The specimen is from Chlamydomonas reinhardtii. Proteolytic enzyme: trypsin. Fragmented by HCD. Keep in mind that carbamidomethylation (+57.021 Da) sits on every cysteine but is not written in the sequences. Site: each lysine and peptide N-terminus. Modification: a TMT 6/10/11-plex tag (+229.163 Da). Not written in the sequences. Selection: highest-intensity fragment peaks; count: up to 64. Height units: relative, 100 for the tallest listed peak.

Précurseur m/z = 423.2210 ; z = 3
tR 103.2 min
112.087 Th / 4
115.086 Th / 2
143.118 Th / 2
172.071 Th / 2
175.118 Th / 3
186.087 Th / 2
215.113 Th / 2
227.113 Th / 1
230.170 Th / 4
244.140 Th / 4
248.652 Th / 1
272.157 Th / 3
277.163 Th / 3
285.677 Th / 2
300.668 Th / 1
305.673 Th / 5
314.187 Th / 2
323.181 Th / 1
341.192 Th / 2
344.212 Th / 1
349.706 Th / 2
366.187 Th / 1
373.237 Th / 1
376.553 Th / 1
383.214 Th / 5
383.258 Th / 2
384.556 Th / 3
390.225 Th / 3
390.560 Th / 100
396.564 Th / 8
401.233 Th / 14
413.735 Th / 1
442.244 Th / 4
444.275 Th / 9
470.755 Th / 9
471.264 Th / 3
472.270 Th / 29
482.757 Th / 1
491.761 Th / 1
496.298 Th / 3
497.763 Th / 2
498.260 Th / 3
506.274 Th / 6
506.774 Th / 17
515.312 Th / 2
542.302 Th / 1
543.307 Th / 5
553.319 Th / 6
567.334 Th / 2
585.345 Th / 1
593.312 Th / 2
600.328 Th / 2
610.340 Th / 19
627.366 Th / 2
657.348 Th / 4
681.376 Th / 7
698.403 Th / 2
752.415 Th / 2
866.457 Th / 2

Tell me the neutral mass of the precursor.
A neutral mass of 1266.641 Da follows from (m/z − 1.00728) × 3.

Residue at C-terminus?
R (arginine).

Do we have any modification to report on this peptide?
Yes, it has phosphorylation on S10.

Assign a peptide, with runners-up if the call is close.
1. GGGAAGGLRS[Phospho]R	99%

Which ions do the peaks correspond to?
390.560 -> precursor-H3PO4^3 | 472.270 -> b4 | 401.233 -> b3 | 444.275 -> a4 | 543.307 -> b5 | 112.087 -> imm(R-NH3) | 657.348 -> b7 | 230.170 -> intact tag | 244.140 -> y2-H3PO4 | 442.244 -> y10-H3PO4^2 | 175.118 -> y1 | 314.187 -> y6-H3PO4^2 | 600.328 -> b6 | 627.366 -> y6-H3PO4 | 349.706 -> y7-H3PO4^2 | 515.312 -> a5 | 698.403 -> y7-H3PO4 | 285.677 -> y5-H3PO4^2 | 186.087 -> internal GGA | 373.237 -> a3 | 413.735 -> y9-H3PO4^2 | 344.212 -> b2